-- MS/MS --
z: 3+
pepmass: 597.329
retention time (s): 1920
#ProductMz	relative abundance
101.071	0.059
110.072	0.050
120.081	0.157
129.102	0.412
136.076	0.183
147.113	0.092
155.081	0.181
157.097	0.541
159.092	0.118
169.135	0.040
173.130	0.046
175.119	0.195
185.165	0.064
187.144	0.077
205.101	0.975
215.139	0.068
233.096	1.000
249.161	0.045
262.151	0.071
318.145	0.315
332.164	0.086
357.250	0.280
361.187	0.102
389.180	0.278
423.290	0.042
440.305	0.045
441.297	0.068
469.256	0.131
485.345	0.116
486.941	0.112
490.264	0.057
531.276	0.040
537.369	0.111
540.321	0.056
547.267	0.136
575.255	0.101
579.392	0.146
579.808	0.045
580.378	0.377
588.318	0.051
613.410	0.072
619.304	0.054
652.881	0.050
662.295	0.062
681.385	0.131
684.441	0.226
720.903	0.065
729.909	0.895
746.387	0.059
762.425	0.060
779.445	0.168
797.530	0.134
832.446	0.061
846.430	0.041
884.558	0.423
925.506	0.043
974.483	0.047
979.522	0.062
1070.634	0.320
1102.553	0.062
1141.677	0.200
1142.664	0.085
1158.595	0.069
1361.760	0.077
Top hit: TMVPGYAWSLAQKPLK
Estimated confidence: 99%
Alternative assignments: none close
Mods: none
Chemical formula: C84H132N20O21S
Monoisotopic mass: 1788.9597 Da
Matched intensity: 66%
From protein: DUF374 domain-containing protein (Amuc_1640, B2UM16)
Location: 64-79
Protein's organism: Akkermansia muciniphila
Neutral mass: 1788.965 Da
Order taken from the database: T1-M2, G5-Y6, P14-L15
Peak assignments:
- immonium Q, 101.071
- y1-H2O, 129.102
- immonium Y, 136.076
- y1, 147.113
- PG internal, 155.081
- immonium W, 159.092
- a2, 205.101
- b2, 233.096
- PGY internal, 318.145
- b3, 332.164
- y3, 357.250
- PGYA internal, 389.180
- y4, 485.345
- y13+++, 486.941
- y5, 613.410
- PGYAWS internal, 662.295
- y12++, 681.385
- y6, 684.441
- y13-H2O++, 720.903
- y13++, 729.909
- y14++, 779.445
- y7, 797.530
- y8, 884.558
- y9, 1070.634
- y10, 1141.677
- y12, 1361.760

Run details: The sample originates from Akkermansia muciniphila ATCC BAA-835. Conditions of this sample: strain: MucT (ATCC BAA-835); material: cells; medium: basal medium; treatment: vehicle control; time: 21 h. Digest: trypsin. Precursors were fragmented using HCD; instrument: Orbitrap Exploris 480.